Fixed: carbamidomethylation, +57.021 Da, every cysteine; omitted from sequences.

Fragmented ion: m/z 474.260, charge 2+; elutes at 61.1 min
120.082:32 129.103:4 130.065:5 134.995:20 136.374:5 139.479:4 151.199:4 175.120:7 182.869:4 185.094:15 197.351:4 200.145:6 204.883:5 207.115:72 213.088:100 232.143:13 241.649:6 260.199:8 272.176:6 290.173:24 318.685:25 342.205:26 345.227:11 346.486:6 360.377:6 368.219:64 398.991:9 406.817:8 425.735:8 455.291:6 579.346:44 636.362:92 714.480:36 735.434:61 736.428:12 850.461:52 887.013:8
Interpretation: PDVGPHIGR (confidence 0.99)
Elemental formula: C41H66N14O12; Monoisotopic mass: 946.4985 Da; Matched intensity: 64%; Bond coverage: 8 of 8; Protein match: Neuropilin-1 (NRP1, O14786); Location: 218-226; Neutral mass: 946.505 Da; Residues the ladder does not order: none
Annotated peaks:
y1 +R 175.120
y2 +G 232.143
y3 +I 345.227
y4²⁺ +H 241.649
y5 +P 579.346
y5²⁺ 290.173
y6 +G 636.362
y6²⁺ 318.685
y7 +V 735.434
y7²⁺ 368.219
y8 +D 850.461
y8²⁺ 425.735
b2 +PD 213.088
a2 185.094

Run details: Species of origin: Homo sapiens. Fragment ions were generated by HCD.